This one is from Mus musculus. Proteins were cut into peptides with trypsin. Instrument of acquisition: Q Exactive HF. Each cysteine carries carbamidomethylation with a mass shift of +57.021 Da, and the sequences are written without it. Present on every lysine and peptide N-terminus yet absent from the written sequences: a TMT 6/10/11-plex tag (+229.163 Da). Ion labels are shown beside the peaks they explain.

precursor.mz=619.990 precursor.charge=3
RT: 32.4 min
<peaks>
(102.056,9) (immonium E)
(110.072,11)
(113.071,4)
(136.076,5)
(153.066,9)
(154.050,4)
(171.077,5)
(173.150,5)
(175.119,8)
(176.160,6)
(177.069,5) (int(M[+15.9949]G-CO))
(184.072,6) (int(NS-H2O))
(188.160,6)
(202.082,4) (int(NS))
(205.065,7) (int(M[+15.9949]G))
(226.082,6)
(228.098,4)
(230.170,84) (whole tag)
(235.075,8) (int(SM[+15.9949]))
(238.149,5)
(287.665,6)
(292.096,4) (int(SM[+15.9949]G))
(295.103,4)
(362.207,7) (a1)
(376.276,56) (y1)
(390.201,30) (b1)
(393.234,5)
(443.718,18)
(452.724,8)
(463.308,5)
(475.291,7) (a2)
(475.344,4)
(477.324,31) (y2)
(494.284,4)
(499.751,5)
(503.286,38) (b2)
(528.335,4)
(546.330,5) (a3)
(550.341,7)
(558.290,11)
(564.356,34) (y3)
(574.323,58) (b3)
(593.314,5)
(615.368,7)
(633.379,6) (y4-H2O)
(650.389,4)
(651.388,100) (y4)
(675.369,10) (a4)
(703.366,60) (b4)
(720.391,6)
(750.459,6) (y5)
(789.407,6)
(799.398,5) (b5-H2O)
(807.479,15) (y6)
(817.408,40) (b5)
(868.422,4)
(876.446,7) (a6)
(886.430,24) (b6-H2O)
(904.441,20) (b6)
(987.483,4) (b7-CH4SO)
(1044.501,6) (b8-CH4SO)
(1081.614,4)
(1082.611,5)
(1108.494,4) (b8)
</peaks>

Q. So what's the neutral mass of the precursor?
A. First m/z − 1.00728, then × 3: 1856.948 Da.

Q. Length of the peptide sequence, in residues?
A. Number of residues: 13.

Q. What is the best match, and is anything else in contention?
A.
#1 CLAENSM[+15.9949]GVSSTK, confident

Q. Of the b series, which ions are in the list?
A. b1, b2, b3, b4, b5, b6 and b8.

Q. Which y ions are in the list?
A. y1, y2, y3, y4, y5 and y6.

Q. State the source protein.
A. Obscurin (Obscn, A2AAJ9), residues 6150 to 6162.

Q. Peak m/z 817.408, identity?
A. The signal at m/z 817.408 is annotated b5: the first 5 residues (CLAEN), charge 1+.